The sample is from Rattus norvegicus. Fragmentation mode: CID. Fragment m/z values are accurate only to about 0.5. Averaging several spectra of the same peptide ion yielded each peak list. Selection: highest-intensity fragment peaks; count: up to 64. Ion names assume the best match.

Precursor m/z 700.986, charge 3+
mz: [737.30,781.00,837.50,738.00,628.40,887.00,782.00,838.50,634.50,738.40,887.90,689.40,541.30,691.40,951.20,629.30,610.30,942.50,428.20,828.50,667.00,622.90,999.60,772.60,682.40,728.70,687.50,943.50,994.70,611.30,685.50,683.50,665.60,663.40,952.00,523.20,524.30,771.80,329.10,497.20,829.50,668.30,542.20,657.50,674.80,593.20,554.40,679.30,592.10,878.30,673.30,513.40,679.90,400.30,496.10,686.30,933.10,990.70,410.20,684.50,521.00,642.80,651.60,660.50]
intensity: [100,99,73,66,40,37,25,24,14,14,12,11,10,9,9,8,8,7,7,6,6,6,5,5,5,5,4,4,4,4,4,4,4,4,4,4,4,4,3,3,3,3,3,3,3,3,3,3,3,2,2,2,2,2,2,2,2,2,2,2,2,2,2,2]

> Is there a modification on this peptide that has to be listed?
Yes. Modification(s): carbamidomethylation on C18.

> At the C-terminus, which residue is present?
Lysine, i.e. K.

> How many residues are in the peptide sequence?
19 residues long.

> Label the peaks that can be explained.
- 737.30: y6
- 781.00: y14 2+
- 837.50: y15 2+
- 887.00: y16 2+
- 951.20: y17 2+
- 634.50: y17 3+
- 329.10: b3
- 428.20: b4
- 541.30: b5
- 628.40: b6
- 685.50: b7
- 610.30: b6-H2O
- 668.30: b7-NH3
- 542.20: b5 isotope
- 629.30: b6 isotope

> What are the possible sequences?
LSQVLSGPENDHSNMGQC(+57.02)K 99%

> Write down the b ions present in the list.
b3, b4, b5, b6 and b7.

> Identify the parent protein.
Meprin A subunit beta (Mep1b, P28826), residues 289 to 307.

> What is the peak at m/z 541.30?
Identity of m/z 541.30: b5 - the first 5 residues (LSQVL), charge 1+.

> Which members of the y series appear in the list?
y6, y14, y15, y16 and y17.